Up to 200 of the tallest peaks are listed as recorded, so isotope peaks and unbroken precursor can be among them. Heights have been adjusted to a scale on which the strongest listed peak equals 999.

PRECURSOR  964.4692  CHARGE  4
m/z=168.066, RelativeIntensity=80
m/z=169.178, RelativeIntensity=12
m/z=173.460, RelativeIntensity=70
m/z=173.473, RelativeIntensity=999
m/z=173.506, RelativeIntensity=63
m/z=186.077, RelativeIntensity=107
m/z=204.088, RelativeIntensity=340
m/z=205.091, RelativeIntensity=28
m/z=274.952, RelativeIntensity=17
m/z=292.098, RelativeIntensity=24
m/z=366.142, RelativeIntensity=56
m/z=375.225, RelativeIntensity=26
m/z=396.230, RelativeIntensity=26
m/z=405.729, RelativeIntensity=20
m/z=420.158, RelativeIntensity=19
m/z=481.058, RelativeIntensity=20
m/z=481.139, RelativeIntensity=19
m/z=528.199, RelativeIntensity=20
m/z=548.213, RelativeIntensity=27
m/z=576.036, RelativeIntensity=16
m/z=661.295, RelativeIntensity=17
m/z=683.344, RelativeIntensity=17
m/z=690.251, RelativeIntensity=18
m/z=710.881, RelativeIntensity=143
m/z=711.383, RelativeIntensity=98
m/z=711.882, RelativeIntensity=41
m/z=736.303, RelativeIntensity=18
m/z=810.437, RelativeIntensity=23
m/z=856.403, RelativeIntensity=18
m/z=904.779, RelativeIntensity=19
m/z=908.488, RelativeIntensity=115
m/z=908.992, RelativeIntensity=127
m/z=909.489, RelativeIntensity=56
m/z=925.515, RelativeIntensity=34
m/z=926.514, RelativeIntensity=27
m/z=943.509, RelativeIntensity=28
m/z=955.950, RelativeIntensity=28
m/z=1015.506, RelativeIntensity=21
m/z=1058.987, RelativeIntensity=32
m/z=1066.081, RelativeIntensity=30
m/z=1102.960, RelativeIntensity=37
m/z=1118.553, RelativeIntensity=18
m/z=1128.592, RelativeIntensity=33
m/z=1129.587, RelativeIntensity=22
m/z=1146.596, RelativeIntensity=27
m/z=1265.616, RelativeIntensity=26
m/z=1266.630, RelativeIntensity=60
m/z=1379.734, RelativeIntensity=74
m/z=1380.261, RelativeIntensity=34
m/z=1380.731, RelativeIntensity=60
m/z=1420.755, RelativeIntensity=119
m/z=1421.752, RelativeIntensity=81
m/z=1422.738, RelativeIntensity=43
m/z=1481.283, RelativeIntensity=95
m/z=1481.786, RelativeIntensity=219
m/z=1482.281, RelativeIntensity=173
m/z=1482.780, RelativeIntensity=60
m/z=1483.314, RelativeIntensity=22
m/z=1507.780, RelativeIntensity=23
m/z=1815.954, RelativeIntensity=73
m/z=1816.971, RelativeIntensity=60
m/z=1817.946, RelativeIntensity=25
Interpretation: no confident match
Precursor neutral mass: 3853.848 Da

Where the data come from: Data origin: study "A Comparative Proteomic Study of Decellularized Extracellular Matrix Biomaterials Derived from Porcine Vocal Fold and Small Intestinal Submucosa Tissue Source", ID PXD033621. Material from Sus scrofa was analysed. Sample details: material: small intestinal submucosa; treatment: decellularized (commercial). Proteins were cut into peptides with trypsin. Source instrument: Orbitrap Fusion.